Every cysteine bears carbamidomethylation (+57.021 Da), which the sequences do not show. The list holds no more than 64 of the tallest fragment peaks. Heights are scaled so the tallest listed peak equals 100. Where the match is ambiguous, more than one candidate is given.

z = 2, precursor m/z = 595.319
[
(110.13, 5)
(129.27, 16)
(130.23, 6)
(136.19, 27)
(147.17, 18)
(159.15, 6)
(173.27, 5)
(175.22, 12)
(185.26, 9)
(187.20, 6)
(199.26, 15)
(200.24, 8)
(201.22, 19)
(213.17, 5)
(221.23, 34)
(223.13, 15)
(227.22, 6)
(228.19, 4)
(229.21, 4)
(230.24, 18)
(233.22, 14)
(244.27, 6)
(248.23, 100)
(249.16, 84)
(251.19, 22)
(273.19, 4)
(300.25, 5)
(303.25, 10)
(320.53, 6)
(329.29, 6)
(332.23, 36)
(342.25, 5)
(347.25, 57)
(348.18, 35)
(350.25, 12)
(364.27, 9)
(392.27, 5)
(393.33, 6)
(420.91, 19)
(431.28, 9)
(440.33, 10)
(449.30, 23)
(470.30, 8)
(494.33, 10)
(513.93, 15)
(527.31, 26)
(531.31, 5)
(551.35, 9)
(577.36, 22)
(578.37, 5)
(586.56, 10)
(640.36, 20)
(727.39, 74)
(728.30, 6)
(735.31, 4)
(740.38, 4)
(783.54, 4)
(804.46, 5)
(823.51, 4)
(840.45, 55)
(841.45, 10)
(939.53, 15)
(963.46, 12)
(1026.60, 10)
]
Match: YSVLSLSHQR - high, 99%
Calculated mass: 1188.6251 Da
Intensity explained: 39%
Order not shown by the fragments: none
Peak labels:
  110.13 immonium H
  175.22 y1
  223.13 a2
  233.22 b2-18
  251.19 b2
  303.25 y2
  332.23 b3-18
  350.25 b3
  364.27 y6(2+)
  420.91 y7(2+)
  440.33 y3
  470.30 y8(2+)
  513.93 y9(2+)
  527.31 y4
  586.56 parent-18(2+)
  640.36 y5
  727.39 y6
  728.30 y6+i
  823.51 y7-17
  840.45 y7
  841.45 y7+i
  939.53 y8
  1026.60 y9

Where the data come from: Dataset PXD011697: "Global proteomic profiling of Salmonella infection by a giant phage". The sample comes from Salmonella phage SPN3US. Conditions of this sample: material: cells; medium: M9CA medium with glucose. Peptides were generated by digestion with trypsin. The experiment used Orbitrap Fusion Lumos as its mass spectrometer. Fragment m/z values are accurate only to about 0.5.